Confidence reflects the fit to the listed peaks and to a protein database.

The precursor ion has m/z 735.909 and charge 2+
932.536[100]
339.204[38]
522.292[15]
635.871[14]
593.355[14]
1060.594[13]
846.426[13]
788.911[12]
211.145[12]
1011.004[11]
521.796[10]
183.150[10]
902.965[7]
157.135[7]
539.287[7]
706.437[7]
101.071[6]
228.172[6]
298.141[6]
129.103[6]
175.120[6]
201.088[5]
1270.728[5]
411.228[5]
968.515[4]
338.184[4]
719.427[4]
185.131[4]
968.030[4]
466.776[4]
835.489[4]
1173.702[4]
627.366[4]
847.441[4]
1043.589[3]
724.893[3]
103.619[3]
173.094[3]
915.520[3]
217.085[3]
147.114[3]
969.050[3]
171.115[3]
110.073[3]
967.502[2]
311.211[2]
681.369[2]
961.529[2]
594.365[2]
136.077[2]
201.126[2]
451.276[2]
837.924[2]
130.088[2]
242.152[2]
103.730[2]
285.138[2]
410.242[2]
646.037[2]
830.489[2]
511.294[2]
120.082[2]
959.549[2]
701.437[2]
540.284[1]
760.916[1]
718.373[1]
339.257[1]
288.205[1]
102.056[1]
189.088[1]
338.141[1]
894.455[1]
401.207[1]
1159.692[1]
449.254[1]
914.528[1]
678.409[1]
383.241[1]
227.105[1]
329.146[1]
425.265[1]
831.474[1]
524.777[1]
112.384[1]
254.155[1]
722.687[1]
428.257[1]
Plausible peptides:
1. AEPLQPELPAHLR (0.99)
Modified residues: none | Chemical formula: C66H107N19O19 | Bond coverage: 10 of 12 | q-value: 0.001 | Species: Acididesulfobacillus acetoxydans | Cleavage: one end was not made by the enzyme | Residues the ladder does not order: A1-E2, P9-A10
Assigned peaks:
- 101.071: imm Q
- 102.056: imm E
- 110.073: imm H
- 173.094: a2+
- 175.120: y1+
- 183.150: internal-PL-CO
- 201.088: b2+
- 211.145: internal-PL
- 227.105: internal-EP
- 242.152: internal-LQ
- 288.205: y2+
- 298.141: b3+
- 339.204: internal-PLQ
- 411.228: b4+
- 425.265: y3+
- 466.776: y8++
- 511.294: a5+
- 521.796: y9-H2O++
- 522.292: y9-NH3++
- 539.287: b5+
- 593.355: y5+
- 635.871: y11++
- 706.437: y6+
- 835.489: y7+
- 914.528: y8-H2O+
- 932.536: y8+
- 1060.594: y9+
- 1270.728: y11+

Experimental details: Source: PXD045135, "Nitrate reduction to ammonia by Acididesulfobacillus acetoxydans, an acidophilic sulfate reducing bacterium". The sample originates from Acididesulfobacillus acetoxydans. Sample details: strain: DSM 29876; material: cells; medium: anoxic basal medium with glycerol and yeast extract; time: mid-exponential phase; treatment: nitrate as electron acceptor (20 mM nitrate). The digest was prepared with trypsin. Acquisition details: instrument Orbitrap Exploris 480, fragmentation HCD.